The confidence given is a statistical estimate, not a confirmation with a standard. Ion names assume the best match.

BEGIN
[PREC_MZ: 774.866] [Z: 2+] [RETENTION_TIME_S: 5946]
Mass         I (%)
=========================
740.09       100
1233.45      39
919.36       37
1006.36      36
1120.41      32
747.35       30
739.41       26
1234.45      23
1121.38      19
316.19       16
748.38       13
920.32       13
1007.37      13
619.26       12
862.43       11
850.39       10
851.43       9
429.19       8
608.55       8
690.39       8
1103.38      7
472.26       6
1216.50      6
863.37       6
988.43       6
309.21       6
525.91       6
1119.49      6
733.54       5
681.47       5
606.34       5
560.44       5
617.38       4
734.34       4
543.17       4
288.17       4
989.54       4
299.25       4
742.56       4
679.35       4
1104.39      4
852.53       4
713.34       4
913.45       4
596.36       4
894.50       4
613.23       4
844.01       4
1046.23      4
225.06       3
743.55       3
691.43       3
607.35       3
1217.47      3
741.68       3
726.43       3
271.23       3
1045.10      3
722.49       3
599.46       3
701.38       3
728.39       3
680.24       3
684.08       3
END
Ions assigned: {"y3": 309.21, "y4": 472.26, "y5": 619.26, "y6": 690.39, "y7": 747.35, "y8": 862.43, "y9": 919.36, "y10": 1006.36, "y11": 1120.41, "y12": 1233.45, "y12^2": 617.38, "b2": 316.19, "b3": 429.19, "b4": 543.17, "y10-H2O": 988.43, "y11-NH3": 1103.38, "y12-NH3": 1216.50, "b5-NH3": 613.23, "a2": 288.17, "y6 isotope": 691.43, "y7 isotope": 748.38, "y8 isotope": 863.37, "y9 isotope": 920.32, "y10-H2O isotope": 989.54, "y10 isotope": 1007.37, "y11-NH3 isotope": 1104.39, "y11 isotope": 1121.38, "y12-NH3 isotope": 1217.47, "y12 isotope": 1234.45}
Best match: WELNSGDGAFYGPK[Label:13C(6)15N(2)] (confidence 99%)
Chemical formula: C65[13C]6H97N15[15N]2O22
Theoretical neutral mass: 1547.7136 Da
Share of listed intensity explained: 59%
Cleavages seen: 10 of 13
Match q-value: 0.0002
Protein match: Threonine--tRNA ligase 1, cytoplasmic (TARS1, P26639)
Location: 530-543
Protein's organism: Homo sapiens
Precursor neutral mass: 1547.717 Da

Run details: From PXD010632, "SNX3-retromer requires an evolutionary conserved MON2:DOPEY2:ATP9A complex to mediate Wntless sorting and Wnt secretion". The sample was obtained from Homo sapiens. The sample: strain: RPE-1; material: cell lysate; extract: GFP nanotrap immunoprecipitation; silac channels: GFP (light), GFP-SNX3 (medium), GFP-SNX12 (heavy). The proteins had been digested by trypsin. Recorded with CID fragmentation (instrument: LTQ Orbitrap Velos). Fragment masses are of low resolution, good to about 0.5 m/z.